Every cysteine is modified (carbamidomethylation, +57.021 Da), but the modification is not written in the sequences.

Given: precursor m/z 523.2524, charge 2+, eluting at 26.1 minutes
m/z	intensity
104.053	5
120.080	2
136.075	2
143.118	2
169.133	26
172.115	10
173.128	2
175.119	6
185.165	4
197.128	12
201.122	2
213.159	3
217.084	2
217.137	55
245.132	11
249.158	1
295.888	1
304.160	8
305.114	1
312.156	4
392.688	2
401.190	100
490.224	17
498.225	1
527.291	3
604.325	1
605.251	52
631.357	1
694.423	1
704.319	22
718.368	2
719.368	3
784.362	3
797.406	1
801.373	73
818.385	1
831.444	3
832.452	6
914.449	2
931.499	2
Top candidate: MLPVDGEER
Certainty: 99%
Error: -0.7 ppm
Peak assignments:
104.053	5	imm(M)
120.080	2	?
136.075	2	?
143.118	2	?
169.133	26	int PV-CO
172.115	10	?
173.128	2	?
175.119	6	y1
185.165	4	?
197.128	12	int PV
201.122	2	?
213.159	3	?
217.084	2	?
217.137	55	a2
245.132	11	b2
249.158	1	?
295.888	1	?
304.160	8	y2
305.114	1	?
312.156	4	int PVD
392.688	2	?
401.190	100	y7++
490.224	17	y4
498.225	1	?
527.291	3	?
604.325	1	?
605.251	52	y5
631.357	1	?
694.423	1	?
704.319	22	y6
718.368	2	?
719.368	3	?
784.362	3	?
797.406	1	?
801.373	73	y7
818.385	1	?
831.444	3	?
832.452	6	?
914.449	2	y8
931.499	2	?

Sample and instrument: Conditions of this sample: run type: standard. Dissociation method: HCD. The sample consists of synthetic peptides.